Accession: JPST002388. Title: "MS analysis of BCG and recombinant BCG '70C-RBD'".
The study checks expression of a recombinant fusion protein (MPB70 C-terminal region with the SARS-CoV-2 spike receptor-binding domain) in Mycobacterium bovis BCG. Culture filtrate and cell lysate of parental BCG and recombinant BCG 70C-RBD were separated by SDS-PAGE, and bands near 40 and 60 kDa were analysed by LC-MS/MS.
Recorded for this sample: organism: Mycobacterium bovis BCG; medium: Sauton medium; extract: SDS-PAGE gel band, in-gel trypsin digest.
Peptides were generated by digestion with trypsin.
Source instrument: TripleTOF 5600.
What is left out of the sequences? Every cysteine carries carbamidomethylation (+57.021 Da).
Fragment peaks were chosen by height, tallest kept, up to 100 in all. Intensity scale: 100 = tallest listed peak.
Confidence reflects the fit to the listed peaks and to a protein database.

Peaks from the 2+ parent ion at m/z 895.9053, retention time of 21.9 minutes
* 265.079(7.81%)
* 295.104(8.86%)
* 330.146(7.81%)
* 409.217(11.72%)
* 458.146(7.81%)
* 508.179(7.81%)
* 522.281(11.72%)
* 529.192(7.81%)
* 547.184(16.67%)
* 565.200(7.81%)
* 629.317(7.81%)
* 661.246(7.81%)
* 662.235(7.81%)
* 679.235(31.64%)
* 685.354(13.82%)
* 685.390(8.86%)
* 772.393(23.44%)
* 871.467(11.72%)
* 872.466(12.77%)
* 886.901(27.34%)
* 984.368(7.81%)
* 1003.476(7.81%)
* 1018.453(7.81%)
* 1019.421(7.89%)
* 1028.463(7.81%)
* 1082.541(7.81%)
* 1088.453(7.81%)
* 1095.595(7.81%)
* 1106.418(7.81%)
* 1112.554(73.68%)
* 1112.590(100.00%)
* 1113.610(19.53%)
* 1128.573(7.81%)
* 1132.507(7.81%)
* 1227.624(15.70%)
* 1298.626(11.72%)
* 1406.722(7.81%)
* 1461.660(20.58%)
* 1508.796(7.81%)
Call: NGGTM(diox)ADPGSVSYLFSR (good, 90%)
Molecular formula: C75H115N21O28S; Monoisotopic mass: 1789.7941 Da; Error: +1.1 ppm; Intensity explained: 53%; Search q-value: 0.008; Measured neutral mass: 1789.796 Da
Identified fragments: 330.15 (b4), 409.22 (y3), 547.18 (b6-NH3), 679.24 (b7), 685.35 (y5), 772.39 (y6), 871.47 (y7), 872.47 (y7 M+1), 886.90 (parent-H2O++), 1019.42 (b11), 1112.59 (y10), 1227.62 (y11), 1298.63 (y12), 1461.66 (y13)